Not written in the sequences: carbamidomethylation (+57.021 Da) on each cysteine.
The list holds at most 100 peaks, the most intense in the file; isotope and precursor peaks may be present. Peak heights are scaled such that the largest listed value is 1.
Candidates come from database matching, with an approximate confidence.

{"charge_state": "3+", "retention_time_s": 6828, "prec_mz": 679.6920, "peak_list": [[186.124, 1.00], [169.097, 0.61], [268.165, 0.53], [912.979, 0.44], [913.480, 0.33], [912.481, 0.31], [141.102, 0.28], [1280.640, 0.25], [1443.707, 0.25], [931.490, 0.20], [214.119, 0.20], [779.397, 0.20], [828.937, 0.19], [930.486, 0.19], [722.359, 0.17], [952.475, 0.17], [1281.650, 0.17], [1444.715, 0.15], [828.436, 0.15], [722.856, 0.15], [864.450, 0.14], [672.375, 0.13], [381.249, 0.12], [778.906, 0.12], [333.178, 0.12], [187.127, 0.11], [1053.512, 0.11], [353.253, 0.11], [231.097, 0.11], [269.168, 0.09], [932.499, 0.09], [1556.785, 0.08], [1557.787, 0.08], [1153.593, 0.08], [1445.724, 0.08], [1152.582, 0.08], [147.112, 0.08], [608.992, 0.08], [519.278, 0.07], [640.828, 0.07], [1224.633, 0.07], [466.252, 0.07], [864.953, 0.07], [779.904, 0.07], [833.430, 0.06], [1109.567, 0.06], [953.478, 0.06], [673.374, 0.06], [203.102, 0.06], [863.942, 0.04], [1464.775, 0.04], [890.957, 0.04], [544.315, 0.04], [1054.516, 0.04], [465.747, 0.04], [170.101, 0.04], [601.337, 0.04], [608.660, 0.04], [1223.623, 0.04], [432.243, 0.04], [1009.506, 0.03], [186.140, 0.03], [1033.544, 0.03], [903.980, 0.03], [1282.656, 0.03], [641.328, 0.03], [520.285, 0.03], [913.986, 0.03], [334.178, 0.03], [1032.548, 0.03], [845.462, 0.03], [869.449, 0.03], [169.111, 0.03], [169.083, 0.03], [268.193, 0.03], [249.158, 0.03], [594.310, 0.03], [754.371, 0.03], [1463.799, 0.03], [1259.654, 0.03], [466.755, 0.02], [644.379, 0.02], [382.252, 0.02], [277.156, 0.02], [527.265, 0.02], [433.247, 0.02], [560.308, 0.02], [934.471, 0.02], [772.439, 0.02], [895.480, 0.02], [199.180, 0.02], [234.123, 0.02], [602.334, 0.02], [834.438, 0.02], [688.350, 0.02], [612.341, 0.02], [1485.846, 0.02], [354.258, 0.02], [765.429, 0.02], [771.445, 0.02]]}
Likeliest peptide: unknown
Precursor neutral mass: 2036.054 Da

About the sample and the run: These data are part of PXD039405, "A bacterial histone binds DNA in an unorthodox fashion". The protease used was trypsin. These are HCD spectra.